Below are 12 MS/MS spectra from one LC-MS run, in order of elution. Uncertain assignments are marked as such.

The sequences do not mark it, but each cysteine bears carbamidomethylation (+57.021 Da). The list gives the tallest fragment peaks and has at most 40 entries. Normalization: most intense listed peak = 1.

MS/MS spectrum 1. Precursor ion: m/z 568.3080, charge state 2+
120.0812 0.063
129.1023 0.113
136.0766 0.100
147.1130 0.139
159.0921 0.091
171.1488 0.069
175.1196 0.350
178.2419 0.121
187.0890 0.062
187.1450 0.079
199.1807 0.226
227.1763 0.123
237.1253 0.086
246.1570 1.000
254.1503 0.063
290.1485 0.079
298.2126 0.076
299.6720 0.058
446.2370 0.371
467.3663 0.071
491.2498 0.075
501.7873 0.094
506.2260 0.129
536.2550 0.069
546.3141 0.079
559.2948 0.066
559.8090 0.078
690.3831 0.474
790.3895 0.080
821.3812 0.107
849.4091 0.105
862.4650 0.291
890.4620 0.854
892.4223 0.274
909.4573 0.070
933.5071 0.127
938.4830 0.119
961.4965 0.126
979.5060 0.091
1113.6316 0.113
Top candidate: LIAALADAEAR plus a sodium ion in place of a proton (+21.982 Da), site not determined
Estimated confidence: fairly high, 90%
Lower-ranked matches: none in contention
Measured neutral mass: 1134.601 Da
Interpreted peaks: 175.1196 [y1+], 199.1807 [a2+], 227.1763 [b2+], 246.1570 [y2+], 298.2126 [b3+], 446.2370 [y4+], 690.3831 [b7+], 821.3812 [y8-NH3+], 862.4650 [a9+], 890.4620 [b9+], 892.4223 [y9-NH3+], 933.5071 [a10+], 961.4965 [b10+]

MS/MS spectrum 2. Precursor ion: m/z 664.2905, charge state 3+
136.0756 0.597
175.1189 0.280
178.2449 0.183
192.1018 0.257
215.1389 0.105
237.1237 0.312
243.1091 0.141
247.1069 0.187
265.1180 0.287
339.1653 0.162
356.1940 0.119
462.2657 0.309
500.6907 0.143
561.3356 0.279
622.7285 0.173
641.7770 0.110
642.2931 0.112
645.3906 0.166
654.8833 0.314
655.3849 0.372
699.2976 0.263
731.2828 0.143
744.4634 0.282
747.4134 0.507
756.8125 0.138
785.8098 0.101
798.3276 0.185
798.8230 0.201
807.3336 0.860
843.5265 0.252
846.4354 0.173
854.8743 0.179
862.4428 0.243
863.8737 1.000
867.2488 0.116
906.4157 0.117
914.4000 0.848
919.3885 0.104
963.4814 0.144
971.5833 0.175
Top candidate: YTITDDCHTDWVSTVR + a sodium ion in place of a proton (+21.982 Da) (site open)
Estimated confidence: fairly high, 90%
Lower-ranked matches: none in contention
Measured neutral mass: 1989.850 Da
Interpreted peaks: 136.0756 [immonium Y], 175.1189 [y1+], 215.1389 [internal-TI], 237.1237 [a2+], 247.1069 [b2-H2O+], 265.1180 [b2+], 462.2657 [y4+], 561.3356 [y5+], 622.7285 [b10++], 699.2976 [y11++], 731.2828 [b6+], 747.4134 [y6+], 756.8125 [y12++], 798.3276 [y13-H2O++], 798.8230 [y13-NH3++], 807.3336 [y13++], 854.8743 [y14-H2O++], 862.4428 [y7+], 863.8737 [y14++], 914.4000 [y15++], 963.4814 [y8+]

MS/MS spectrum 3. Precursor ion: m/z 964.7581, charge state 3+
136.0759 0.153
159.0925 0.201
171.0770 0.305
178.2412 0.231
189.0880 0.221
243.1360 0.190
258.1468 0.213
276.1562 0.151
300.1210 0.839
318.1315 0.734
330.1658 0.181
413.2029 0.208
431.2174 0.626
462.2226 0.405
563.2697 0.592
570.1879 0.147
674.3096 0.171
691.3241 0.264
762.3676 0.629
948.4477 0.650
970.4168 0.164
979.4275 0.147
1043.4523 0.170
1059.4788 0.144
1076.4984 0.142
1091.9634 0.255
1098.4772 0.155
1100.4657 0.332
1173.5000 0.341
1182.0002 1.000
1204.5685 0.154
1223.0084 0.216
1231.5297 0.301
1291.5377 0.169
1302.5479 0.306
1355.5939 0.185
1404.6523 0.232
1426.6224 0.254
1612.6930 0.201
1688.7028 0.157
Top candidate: TSELVYNQESEWAEQQWAQTGEEK with a sodium ion in place of a proton (+21.982 Da); the site is not settled
Estimated confidence: fairly high, 90%
Lower-ranked matches: none in contention
Measured neutral mass: 2891.252 Da
Interpreted peaks: 136.0759 [immonium Y], 159.0925 [immonium W], 171.0770 [b2-H2O+], 189.0880 [b2+], 243.1360 [internal-EL], 258.1468 [y2-H2O+], 276.1562 [y2+], 300.1210 [b3-H2O+], 318.1315 [b3+], 330.1658 [internal-SEL], 413.2029 [b4-H2O+], 431.2174 [b4+], 462.2226 [y4+], 563.2697 [y5+], 674.3096 [y6-NH3+], 691.3241 [y6+], 762.3676 [y7+], 948.4477 [y8+], 970.4168 [y16-H2O++], 979.4275 [y16++], 1043.4523 [y17++], 1059.4788 [y9-NH3+], 1076.4984 [y9+], 1091.9634 [y18-NH3++], 1100.4657 [y18++], 1173.5000 [y19-NH3++], 1182.0002 [y19++], 1204.5685 [y10+], 1223.0084 [y20-NH3++], 1231.5297 [y20++], 1355.5939 [y11+], 1426.6224 [y12+], 1612.6930 [y13+], 1688.7028 [b14+]

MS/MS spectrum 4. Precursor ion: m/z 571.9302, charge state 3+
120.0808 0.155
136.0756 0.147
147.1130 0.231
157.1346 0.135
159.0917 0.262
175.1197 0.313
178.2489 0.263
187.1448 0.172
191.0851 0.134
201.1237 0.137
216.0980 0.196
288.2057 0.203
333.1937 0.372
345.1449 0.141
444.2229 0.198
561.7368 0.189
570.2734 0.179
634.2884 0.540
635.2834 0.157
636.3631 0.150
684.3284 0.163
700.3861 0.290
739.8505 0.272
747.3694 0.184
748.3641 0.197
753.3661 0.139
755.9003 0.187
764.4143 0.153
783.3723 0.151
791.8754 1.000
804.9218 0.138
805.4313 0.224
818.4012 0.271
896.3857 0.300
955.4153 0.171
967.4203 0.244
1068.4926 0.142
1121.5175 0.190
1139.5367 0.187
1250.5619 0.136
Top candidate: MSQEVAIDALGDEWK, carrying a sodium ion in place of a proton (+21.982 Da) at an undetermined site
Estimated confidence: fairly high, 90%
Lower-ranked matches: none in contention
Measured neutral mass: 1712.769 Da
Interpreted peaks: 147.1130 [y1+], 159.0917 [immonium W], 191.0851 [a2+], 216.0980 [internal-SQ], 333.1937 [y2+], 444.2229 [y3-H2O+], 570.2734 [y10++], 634.2884 [y5+], 684.3284 [y12++], 739.8505 [y13-NH3++], 747.3694 [y6+], 748.3641 [y13++], 791.8754 [y14++], 818.4012 [y7+], 896.3857 [b8+], 955.4153 [y8+], 967.4203 [b9+], 1068.4926 [y9+], 1121.5175 [y10-H2O+], 1139.5367 [y10+]

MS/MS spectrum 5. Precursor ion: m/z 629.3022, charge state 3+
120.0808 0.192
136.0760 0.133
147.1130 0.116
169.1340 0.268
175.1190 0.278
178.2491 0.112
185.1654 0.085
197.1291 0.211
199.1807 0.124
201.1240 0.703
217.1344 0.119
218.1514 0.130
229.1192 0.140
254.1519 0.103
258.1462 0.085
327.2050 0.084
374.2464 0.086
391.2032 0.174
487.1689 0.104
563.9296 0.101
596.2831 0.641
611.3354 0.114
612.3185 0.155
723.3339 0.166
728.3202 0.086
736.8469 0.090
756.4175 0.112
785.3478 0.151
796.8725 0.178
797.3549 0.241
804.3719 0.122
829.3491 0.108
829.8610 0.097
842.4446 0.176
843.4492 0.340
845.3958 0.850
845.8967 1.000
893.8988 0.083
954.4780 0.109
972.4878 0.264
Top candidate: VPPFGVAQDAETAFSEAK plus a sodium ion in place of a proton (+21.982 Da), site not determined
Estimated confidence: low, 40%
Lower-ranked matches: none in contention
Measured neutral mass: 1884.885 Da
Interpreted peaks: 120.0808 [immonium F], 147.1130 [y1+], 169.1340 [a2+], 197.1291 [b2+], 201.1240 [y2-NH3+], 218.1514 [y2+], 563.9296 [y16+++], 596.2831 [y17+++], 723.3339 [y14++], 796.8725 [y15++], 845.3958 [y16++], 845.8967 [y16++ 13C]

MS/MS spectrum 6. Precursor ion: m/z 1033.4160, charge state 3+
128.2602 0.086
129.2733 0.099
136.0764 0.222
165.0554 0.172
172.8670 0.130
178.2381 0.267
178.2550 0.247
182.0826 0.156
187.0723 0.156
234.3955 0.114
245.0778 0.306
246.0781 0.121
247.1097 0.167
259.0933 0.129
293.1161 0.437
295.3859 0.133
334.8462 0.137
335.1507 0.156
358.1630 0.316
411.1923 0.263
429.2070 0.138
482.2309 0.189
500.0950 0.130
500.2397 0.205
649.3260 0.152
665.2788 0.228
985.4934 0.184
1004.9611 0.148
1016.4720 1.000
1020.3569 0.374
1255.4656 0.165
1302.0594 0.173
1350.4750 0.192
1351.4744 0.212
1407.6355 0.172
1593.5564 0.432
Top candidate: EDLAALEKDYEEVGADSNEGGEEEGEEY with a sodium ion in place of a proton (+21.982 Da); the site is not settled
Estimated confidence: low, 40%
Lower-ranked matches: none in contention
Measured neutral mass: 3097.226 Da
Interpreted peaks: 136.0764 [immonium Y], 182.0826 [y1+], 187.0723 [internal-AD], 245.0778 [b2+], 259.0933 [internal-EE], 293.1161 [y2-H2O+], 358.1630 [b3+], 411.1923 [b4-H2O+], 429.2070 [b4+], 482.2309 [b5-H2O+], 500.2397 [b5+], 985.4934 [b9+], 1020.3569 [y9+], 1350.4750 [y12+], 1351.4744 [y12+ 13C], 1593.5564 [y15+]

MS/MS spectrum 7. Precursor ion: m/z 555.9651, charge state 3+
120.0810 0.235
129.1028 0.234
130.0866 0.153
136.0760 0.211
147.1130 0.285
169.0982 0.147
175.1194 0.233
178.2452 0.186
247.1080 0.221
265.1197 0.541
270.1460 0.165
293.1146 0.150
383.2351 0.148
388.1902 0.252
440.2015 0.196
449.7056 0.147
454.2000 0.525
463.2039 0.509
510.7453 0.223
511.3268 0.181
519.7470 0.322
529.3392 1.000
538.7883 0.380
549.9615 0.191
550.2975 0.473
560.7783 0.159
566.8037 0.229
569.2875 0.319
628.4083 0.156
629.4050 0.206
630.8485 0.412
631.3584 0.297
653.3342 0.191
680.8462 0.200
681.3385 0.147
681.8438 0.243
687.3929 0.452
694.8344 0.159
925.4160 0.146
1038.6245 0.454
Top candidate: EYLALPAEIVPATIK + a calcium ion in place of two protons (+37.947 Da) (site open)
Estimated confidence: fairly high, 90%
Lower-ranked matches: none in contention
Measured neutral mass: 1664.873 Da
Interpreted peaks: 129.1028 [y1-H2O+], 130.0866 [y1-NH3+], 136.0760 [immonium Y], 147.1130 [y1+], 169.0982 [internal-PA], 265.1197 [a2+], 270.1460 [internal-PAT], 293.1146 [b2+], 388.1902 [b3-H2O+], 511.3268 [y5-H2O+], 529.3392 [y5+], 538.7883 [y10++], 549.9615 [precursor-H2O+++], 550.2975 [precursor-NH3+++], 628.4083 [y6+], 630.8485 [y12++], 687.3929 [y13++], 925.4160 [b8+]

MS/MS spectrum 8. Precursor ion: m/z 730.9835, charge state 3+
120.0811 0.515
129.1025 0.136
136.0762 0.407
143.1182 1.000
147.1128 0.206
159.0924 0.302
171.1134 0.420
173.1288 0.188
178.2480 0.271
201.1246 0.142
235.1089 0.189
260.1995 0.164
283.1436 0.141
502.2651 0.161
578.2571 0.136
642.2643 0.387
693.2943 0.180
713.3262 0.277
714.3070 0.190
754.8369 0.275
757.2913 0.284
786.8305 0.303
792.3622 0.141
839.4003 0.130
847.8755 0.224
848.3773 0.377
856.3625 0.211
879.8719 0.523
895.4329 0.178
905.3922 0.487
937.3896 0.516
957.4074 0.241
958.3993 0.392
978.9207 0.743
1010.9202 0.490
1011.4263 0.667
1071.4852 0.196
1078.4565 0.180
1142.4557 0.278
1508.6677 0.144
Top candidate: AVFDWSTELYTVDCSTM(+15.99)K with a sodium ion in place of a proton (+21.982 Da); the site is not settled
Estimated confidence: fairly high, 90%
Lower-ranked matches: none in contention
Measured neutral mass: 2189.929 Da
Interpreted peaks: 120.0811 [immonium F], 129.1025 [y1-H2O+], 136.0762 [immonium Y], 143.1182 [a2+], 147.1128 [y1+], 159.0924 [immonium W], 171.1134 [b2+], 173.1288 [internal-TV-CO], 201.1246 [internal-TV], 642.2643 [y5+], 693.2943 [y6-CH4SO+], 754.8369 [y13-CH4SO++], 757.2913 [y6+], 786.8305 [y13++], 792.3622 [y7-CH4SO+], 847.8755 [y14-CH4SO++], 848.3773 [y14-CH4SO++ 13C], 856.3625 [y7+], 879.8719 [y14++], 905.3922 [y15-CH4SO++], 937.3896 [y15++], 957.4074 [y8+], 958.3993 [b8+], 978.9207 [y16-CH4SO++], 1010.9202 [y16++], 1011.4263 [y16++ 13C], 1071.4852 [b9+], 1508.6677 [y13-CH4SO+]

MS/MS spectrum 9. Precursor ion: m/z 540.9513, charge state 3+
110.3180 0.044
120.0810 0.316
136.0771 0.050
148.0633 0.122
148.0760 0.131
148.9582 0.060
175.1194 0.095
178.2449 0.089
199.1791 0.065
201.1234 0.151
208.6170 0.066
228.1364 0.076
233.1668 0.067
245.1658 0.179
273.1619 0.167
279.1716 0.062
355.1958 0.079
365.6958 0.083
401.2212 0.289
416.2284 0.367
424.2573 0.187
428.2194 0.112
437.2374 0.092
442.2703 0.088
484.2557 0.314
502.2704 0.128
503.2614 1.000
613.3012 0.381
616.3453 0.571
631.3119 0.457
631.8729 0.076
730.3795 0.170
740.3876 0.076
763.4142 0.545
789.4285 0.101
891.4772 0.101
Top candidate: (+26.02)-VFQTEVQFISPSGR
Estimated confidence: fairly high, 90%
Lower-ranked matches: none in contention
Measured neutral mass: 1619.832 Da
Interpreted peaks: 120.0810 [immonium F], 175.1194 [y1+], 201.1234 [internal-IS], 208.6170 [y4++], 228.1364 [internal-VQ], 245.1658 [a2+], 273.1619 [b2+], 401.2212 [b3+], 416.2284 [y4+], 437.2374 [y8-H2O++], 484.2557 [b4-H2O+], 502.2704 [b4+], 503.2614 [y5+], 613.3012 [b5-H2O+], 616.3453 [y6+], 631.3119 [b5+], 730.3795 [b6+], 763.4142 [y7+], 891.4772 [y8+]

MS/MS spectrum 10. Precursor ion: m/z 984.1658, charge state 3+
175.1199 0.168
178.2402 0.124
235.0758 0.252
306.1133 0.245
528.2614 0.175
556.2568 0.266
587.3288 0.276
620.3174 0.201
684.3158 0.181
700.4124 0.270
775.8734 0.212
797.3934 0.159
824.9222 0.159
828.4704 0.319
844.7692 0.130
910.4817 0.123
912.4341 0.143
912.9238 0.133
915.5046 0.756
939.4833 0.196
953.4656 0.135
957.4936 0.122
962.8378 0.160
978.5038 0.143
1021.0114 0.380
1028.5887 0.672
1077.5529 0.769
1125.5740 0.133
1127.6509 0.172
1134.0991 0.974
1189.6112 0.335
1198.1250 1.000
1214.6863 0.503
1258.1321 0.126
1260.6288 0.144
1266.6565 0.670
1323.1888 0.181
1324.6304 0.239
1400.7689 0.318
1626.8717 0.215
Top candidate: M(+15.99)SALHQIIYTQPEWSVLSQIGNQLR plus a sodium ion in place of a proton (+21.982 Da), site not determined
Estimated confidence: fairly high, 90%
Lower-ranked matches: none in contention
Measured neutral mass: 2949.476 Da
Interpreted peaks: 175.1199 [y1+], 235.0758 [b2+], 306.1133 [b3+], 528.2614 [a5+], 556.2568 [b5+], 587.3288 [y5+], 620.3174 [b6-CH4SO+], 684.3158 [b6+], 700.4124 [y6+], 775.8734 [b13++], 797.3934 [b7+], 824.9222 [y14++], 828.4704 [y7+], 910.4817 [b8+], 912.4341 [b15++], 915.5046 [y8+], 939.4833 [y16++], 962.8378 [precursor-CH4SO+++], 978.5038 [precursor-NH3+++], 1021.0114 [y17++], 1028.5887 [y9+], 1077.5529 [y18++], 1125.5740 [y19-NH3++], 1127.6509 [y10+], 1134.0991 [y19++], 1189.6112 [y20-NH3++], 1198.1250 [y20++], 1214.6863 [y11+], 1258.1321 [y21-NH3++], 1266.6565 [y21++], 1323.1888 [y22++], 1400.7689 [y12+]

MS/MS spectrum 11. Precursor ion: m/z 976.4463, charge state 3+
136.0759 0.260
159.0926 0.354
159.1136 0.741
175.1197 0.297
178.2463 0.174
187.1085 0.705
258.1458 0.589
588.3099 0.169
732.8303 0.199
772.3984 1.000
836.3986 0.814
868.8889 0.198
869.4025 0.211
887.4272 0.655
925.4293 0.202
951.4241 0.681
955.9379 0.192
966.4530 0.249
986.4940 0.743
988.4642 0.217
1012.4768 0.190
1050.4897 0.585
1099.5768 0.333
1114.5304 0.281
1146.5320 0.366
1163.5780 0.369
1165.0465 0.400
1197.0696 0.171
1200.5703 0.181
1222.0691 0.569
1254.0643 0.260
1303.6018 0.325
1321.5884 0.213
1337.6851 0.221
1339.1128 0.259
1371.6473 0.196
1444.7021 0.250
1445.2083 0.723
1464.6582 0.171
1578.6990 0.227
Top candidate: SVAYNTGFLTTGVDNWLVDGTM(+15.99)VQER, carrying a potassium ion in place of a proton (+37.956 Da) at an undetermined site
Estimated confidence: low, 40%
Lower-ranked matches: none in contention
Measured neutral mass: 2926.317 Da
Interpreted peaks: 136.0759 [immonium Y], 159.0926 [immonium W], 159.1136 [a2+], 175.1197 [y1+], 187.1085 [b2+], 258.1458 [b3+], 772.3984 [y7-CH4SO+], 836.3986 [y7+], 887.4272 [y8-CH4SO+], 951.4241 [y8+], 986.4940 [y9-CH4SO+], 1050.4897 [y9+], 1099.5768 [y10-CH4SO+], 1114.5304 [y20-CH4SO++], 1146.5320 [y20++], 1163.5780 [y10+], 1165.0465 [y21-CH4SO++], 1197.0696 [y21++], 1222.0691 [y22-CH4SO++], 1254.0643 [y22++], 1464.6582 [b14+], 1578.6990 [b15+]

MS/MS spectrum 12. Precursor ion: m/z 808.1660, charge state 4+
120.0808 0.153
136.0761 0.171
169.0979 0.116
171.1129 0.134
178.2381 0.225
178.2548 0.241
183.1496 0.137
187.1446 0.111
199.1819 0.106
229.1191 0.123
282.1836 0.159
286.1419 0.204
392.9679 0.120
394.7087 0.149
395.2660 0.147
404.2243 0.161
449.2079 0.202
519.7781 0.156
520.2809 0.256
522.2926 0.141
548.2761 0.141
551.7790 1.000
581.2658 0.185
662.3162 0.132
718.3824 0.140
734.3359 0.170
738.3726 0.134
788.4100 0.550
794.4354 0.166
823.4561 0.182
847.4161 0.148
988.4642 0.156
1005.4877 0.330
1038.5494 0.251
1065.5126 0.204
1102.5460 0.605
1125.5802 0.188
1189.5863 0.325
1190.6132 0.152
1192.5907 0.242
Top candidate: AVDYVADLASDALPAILNNLSPPDIVTDM(+15.99)AK as its M+1 isotope
Estimated confidence: fairly high, 90%
Lower-ranked matches: none in contention
Measured neutral mass: 3228.635 Da (M+1 peak)
Interpreted peaks: 136.0761 [immonium Y], 169.0979 [internal-PA], 171.1129 [b2+], 229.1191 [internal-DL], 282.1836 [internal-ALP], 286.1419 [b3+], 395.2660 [internal-LPAI], 449.2079 [b4+], 519.7781 [y10-CH4SO++], 520.2809 [a5+], 522.2926 [internal-PPDIV], 548.2761 [b5+], 551.7790 [y10++], 581.2658 [y5+], 662.3162 [y6-H2O+], 734.3359 [b7+], 847.4161 [b8+], 988.4642 [y9-NH3+], 1005.4877 [b10+], 1038.5494 [y10-CH4SO+], 1102.5460 [y10+], 1125.5802 [y11-CH4SO+], 1189.5863 [y11+]

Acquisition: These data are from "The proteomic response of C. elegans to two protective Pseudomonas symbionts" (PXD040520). This sample is of Caenorhabditis elegans origin. The study asks how two protective Pseudomonas isolates from the natural C. elegans microbiota change the host proteome. Wild-type worms were raised on peptone-free medium plates with lawns of P. lurida MYb11, P. fluorescens MYb115 or the control E. coli OP50, and were harvested as young adults, with four biological replicates per diet. Sample details: material: whole body; genotype: wild type; treatment: Pseudomonas lurida MYb11; time: 12 h post L4 (young adult); medium: peptone-free medium plates. The proteins were cleaved with trypsin. The measurements used Orbitrap Fusion Lumos as the mass spectrometer and HCD for fragmentation.